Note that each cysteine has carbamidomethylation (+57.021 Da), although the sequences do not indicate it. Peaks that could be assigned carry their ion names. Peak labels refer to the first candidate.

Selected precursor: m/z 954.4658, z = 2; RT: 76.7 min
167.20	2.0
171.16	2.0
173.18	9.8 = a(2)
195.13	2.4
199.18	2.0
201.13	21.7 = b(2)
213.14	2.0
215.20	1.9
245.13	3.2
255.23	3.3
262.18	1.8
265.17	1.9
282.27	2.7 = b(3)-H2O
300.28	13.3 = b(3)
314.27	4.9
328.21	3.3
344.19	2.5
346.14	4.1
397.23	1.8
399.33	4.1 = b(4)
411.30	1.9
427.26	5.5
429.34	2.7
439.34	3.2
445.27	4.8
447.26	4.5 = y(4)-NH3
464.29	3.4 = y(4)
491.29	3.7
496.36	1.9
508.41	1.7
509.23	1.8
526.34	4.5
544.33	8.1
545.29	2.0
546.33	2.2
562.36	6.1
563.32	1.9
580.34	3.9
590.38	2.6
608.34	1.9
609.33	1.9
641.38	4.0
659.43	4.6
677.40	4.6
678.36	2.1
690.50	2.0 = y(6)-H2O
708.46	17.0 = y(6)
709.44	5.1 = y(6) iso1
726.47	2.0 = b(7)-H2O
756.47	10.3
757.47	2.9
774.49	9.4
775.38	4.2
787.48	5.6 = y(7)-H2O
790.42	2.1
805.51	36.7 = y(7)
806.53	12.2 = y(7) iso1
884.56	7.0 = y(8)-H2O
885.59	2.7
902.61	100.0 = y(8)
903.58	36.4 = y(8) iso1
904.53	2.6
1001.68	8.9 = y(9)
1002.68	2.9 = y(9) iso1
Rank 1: SLVVDETYVPPPFSDDK [0.99]
Calculated mass: 1906.9200 Da
Share of listed intensity explained: 66%
Backbone bonds with an ion: 8 of 16
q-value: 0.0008
Measured neutral mass: 1906.917 Da
Peptide ends: one end was not made by the enzyme
Stretches of unproven order: S1-L2, D5-Y8, P12-F13, S14-K17

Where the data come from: Peptides were generated by digestion with trypsin. The spectra were recorded with HCD fragmentation. Fragment m/z values are accurate only to about 0.5.